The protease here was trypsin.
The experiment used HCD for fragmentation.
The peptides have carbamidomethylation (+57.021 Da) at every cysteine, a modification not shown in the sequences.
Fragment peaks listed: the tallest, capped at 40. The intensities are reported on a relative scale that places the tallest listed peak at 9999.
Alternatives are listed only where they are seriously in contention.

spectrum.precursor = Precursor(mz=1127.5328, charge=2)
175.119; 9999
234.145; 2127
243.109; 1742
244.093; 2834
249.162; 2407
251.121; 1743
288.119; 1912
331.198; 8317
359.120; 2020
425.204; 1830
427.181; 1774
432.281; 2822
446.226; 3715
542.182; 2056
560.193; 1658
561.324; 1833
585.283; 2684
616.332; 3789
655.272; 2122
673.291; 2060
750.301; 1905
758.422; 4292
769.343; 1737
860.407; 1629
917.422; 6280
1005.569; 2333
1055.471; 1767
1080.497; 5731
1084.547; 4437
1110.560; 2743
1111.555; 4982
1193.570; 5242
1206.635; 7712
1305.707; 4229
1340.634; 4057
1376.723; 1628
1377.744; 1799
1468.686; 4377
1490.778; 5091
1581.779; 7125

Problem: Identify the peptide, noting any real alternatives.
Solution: NEDNSIIQFLYGEDGIDPSK
How sure: 99%

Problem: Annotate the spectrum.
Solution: 234.15 (y2), 244.09 (b2), 331.20 (y3), 359.12 (b3), 446.23 (y4), 542.18 (b5-H2O), 560.19 (b5), 616.33 (y6), 655.27 (b6-H2O), 769.34 (b7-NH3), 860.41 (y8), 917.42 (y9), 1080.50 (y10), 1193.57 (y11), 1340.63 (y12), 1468.69 (y13), 1581.78 (y14)

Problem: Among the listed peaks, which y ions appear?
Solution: y2, y3, y4, y6, y8, y9, y10, y11, y12, y13 and y14.

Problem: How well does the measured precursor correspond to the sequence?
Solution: The mass error is +3.2 ppm, as the calculated m/z is 1127.5291.

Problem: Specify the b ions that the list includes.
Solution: b2, b3 and b5.